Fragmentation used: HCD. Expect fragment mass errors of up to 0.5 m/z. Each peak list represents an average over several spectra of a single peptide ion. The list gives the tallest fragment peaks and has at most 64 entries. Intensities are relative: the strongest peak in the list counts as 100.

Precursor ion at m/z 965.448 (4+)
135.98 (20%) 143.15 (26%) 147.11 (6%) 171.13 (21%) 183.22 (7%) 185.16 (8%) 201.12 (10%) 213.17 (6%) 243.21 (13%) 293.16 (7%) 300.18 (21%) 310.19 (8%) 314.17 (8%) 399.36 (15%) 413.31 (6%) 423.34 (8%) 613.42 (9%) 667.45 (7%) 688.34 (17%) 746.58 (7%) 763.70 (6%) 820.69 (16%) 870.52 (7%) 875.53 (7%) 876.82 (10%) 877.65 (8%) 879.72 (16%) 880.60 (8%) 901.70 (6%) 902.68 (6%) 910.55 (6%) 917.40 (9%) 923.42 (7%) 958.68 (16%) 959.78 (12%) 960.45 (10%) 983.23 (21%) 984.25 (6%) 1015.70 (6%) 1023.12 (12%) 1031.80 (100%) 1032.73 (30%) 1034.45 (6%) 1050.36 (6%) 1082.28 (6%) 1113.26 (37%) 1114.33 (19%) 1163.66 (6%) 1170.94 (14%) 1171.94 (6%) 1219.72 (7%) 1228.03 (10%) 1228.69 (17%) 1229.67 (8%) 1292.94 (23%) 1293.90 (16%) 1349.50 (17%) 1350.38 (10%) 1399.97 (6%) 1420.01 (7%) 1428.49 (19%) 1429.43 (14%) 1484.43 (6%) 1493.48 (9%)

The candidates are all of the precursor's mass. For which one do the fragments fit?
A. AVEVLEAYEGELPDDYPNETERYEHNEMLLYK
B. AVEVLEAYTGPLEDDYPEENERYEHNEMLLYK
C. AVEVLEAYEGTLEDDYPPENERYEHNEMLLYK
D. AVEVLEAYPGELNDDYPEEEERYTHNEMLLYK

C, peptide AVEVLEAYEGTLEDDYPPENERYEHNEMLLYK. For the b and y ions, the match counts are 14 for A, 10 for B, 20 for C and 10 for D.

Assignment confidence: secure, 99%
What each peak is: 147.11 = y1 | 310.19 = y2 | 423.34 = y3 | 667.45 = y5 | 910.55 = y7 | 983.23 = y15²⁺ | 1031.80 = y16²⁺ | 688.34 = y16³⁺ | 1113.26 = y17²⁺ | 1170.94 = y18²⁺ | 1228.03 = y19²⁺ | 1292.94 = y20²⁺ | 1349.50 = y21²⁺ | 1399.97 = y22²⁺ | 1428.49 = y23²⁺ | 171.13 = b2 | 300.18 = b3 | 399.36 = b4 | 875.53 = b8 | 293.16 = y2-NH3 | 143.15 = a2 | 613.42 = a6 | 135.98 = Y immonium